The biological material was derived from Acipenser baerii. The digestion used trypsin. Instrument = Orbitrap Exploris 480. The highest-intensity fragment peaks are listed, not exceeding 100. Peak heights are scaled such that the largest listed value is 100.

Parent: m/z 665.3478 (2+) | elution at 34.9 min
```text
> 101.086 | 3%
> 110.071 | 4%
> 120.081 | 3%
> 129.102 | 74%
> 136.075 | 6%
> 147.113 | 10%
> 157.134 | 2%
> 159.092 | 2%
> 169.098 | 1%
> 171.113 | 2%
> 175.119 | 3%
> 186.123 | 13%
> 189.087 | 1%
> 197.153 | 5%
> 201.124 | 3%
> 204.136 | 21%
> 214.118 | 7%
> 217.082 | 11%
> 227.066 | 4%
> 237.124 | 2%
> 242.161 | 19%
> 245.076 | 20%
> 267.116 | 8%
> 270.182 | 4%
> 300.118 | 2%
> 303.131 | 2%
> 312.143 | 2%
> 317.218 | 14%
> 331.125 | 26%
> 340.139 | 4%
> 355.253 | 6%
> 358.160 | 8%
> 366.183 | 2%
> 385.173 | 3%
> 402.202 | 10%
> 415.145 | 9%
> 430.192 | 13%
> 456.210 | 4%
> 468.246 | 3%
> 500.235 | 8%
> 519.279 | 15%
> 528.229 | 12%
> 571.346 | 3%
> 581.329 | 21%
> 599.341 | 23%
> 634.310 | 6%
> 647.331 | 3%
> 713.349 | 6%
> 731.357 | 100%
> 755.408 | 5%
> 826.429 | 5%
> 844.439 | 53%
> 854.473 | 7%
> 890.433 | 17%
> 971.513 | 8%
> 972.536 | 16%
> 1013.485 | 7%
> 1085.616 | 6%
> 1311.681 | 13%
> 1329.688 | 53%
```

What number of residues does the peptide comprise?
12 residues.

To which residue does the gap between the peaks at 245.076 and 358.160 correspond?
They sit 113.084 apart, and that matches leucine or isoleucine (L/I) (residue mass 113.084).

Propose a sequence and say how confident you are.
EDLKLPDSDLGK
Match confidence: 99%
Also possible: none

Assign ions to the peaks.
* 147.113 = y1+
* 204.136 = y2+
* 317.218 = y3+
* 519.279 = y5+
* 634.310 = y6+
* 731.357 = y7+
* 366.183 = y7++
* 844.439 = y8+
* 972.536 = y9+
* 1085.616 = y10+
* 245.076 = b2+
* 358.160 = b3+
* 599.341 = b5+
* 1013.485 = b9+
* 129.102 = y1-H2O+
* 186.123 = y2-H2O+
* 713.349 = y7-H2O+
* 826.429 = y8-H2O+
* 227.066 = b2-H2O+
* 468.246 = b4-H2O+
* 581.329 = b5-H2O+
* 217.082 = a2+
* 571.346 = a5+
* 1329.688 = prec+
* 171.113 = internal-LG
* 300.118 = internal-PDS
* 415.145 = internal-PDSD
* 528.229 = internal-PDSDL

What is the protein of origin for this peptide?
Large ribosomal subunit protein eL22 (EOD39_0568, A0A444TZ51, Acipenser ruthenus), residues 2014 to 2025; number of other genes with the same peptide: 1.

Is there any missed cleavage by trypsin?
Yes, 1: after K4.

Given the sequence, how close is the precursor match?
Taking 665.3485 as the calculated m/z, the error equals -1.0 ppm.